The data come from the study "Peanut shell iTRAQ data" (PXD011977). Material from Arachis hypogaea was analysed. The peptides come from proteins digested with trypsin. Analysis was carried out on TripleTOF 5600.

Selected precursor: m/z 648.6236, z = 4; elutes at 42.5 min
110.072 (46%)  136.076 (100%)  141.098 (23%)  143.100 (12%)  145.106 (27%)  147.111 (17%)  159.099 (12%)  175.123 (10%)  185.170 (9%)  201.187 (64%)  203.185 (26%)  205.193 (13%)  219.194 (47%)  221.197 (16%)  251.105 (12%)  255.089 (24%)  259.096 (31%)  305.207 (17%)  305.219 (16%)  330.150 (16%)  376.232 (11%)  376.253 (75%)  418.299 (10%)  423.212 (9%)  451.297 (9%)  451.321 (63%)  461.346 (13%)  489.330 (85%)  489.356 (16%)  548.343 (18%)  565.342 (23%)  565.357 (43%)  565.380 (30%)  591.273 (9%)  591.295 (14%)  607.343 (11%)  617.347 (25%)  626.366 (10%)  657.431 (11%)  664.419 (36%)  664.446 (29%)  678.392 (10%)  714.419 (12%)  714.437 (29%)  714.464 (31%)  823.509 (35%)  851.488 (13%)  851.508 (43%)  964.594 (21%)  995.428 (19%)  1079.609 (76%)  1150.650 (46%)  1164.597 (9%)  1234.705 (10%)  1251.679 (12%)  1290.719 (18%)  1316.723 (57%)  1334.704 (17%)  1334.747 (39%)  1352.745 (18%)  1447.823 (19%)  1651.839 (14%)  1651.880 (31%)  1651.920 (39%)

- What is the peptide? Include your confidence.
  #1 [iTRAQ8plex]-ALPAGHLDATTLADYLVNK[iTRAQ8plex]	0.99

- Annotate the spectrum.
  451.321 y1; 565.357 y2; 664.419 y3; 376.253 b1; 489.330 b2; 657.431 b4; 714.437 b5; 851.508 b6; 964.594 b7; 1079.609 b8; 1150.650 b9; 1251.679 b10; 626.366 b10^2+; 1352.745 b11; 1651.880 b14; 548.343 y2-NH3; 617.347 b10-H2O^2+; 1334.747 b11-H2O; 1447.823 b12-H2O; 461.346 a2; 823.509 a6; 110.072 imm(H); 136.076 imm(Y)

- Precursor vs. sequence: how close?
  The error is +2.8 ppm relative to the theoretical m/z of 648.6218.

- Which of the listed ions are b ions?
  b1, b2, b4, b5, b6, b7, b8, b9, b10, b11 and b14.